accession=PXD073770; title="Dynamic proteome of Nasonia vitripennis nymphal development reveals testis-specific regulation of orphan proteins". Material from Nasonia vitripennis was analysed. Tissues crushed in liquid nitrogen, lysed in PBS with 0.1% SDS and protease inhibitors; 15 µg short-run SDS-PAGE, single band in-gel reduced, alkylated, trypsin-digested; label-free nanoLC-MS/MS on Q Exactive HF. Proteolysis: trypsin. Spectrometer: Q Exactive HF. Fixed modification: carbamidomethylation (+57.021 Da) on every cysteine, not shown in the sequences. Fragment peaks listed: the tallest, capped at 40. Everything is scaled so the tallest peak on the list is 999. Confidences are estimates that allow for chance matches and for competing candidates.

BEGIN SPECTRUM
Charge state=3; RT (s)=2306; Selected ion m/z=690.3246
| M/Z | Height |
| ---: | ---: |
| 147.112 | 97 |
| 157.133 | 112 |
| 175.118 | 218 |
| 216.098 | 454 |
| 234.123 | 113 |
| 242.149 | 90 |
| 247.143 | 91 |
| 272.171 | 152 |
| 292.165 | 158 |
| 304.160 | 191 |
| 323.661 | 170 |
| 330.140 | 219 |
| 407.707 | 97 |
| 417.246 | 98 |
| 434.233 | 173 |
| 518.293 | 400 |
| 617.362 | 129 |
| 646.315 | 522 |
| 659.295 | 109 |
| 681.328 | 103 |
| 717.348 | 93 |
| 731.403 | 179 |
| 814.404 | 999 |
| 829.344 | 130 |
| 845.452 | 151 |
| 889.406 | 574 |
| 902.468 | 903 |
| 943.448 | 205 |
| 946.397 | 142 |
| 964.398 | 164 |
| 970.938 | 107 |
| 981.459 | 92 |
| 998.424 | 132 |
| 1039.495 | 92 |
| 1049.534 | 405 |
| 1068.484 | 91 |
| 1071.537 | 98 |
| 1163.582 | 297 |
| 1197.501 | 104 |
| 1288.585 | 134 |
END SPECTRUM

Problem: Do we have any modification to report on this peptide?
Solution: Negative.

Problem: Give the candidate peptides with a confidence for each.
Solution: KYPEDSFMKEPAPDTTGR [very high, 99%]

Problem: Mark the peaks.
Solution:
175.12 → y1+
292.17 → b2+
323.66 → y6++
407.71 → y8++
434.23 → y4+
646.32 → y6+
717.35 → y7+
814.40 → y8+
889.41 → y16++
943.45 → y9+
970.94 → y17++
998.42 → b8+
1071.54 → y10+
Likely co-fragmented peptide: TNNFGNNVTIER [z=2] - b2+ 216.10, y2+ 304.16, b3+ 330.14, y3+ 417.25, y4+ 518.29, y5+ 617.36, y6+ 731.40, y8+ 902.47, y9+ 1049.53, y10+ 1163.58